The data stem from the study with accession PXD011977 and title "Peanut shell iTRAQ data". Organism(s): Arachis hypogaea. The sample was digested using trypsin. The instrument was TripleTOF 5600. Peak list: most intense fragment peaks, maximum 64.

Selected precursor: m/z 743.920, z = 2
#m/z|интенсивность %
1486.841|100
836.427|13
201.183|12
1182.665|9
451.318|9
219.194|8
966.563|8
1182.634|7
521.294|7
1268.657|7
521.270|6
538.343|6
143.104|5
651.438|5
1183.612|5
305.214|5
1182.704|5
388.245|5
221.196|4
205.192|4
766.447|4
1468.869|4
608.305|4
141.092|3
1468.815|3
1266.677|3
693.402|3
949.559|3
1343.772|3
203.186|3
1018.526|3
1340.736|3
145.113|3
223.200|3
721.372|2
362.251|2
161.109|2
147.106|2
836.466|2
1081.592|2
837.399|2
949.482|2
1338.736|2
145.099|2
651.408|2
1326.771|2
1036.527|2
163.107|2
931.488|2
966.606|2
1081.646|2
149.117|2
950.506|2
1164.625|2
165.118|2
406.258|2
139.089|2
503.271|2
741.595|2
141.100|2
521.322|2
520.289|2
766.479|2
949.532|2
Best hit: [+304.2054]-TDSIDLSK[+304.2054] [firm, 99%]
Elemental formula: C50[13C]14H111N15[15N]2O22 | Calculated mass: 1485.8500 Da | Explained intensity: 51% | Bond coverage: 6 of 7
Interpreted peaks: y1 +K[+304.2054] = 451.318, y2 +S = 538.343, y3 +L = 651.438, y4 +D = 766.447, y6 +SI = 966.563, y7 +D = 1081.592, b1 +[+304.2054]-T = 406.258, b2 +D = 521.294, b5 +SID = 836.427, b6 +L = 949.532, b7 +S = 1036.527, y2-17 = 521.322, y6-17 = 949.559, b2-18 = 503.271, b6-18 = 931.488, b7-18 = 1018.526, parent = 1486.841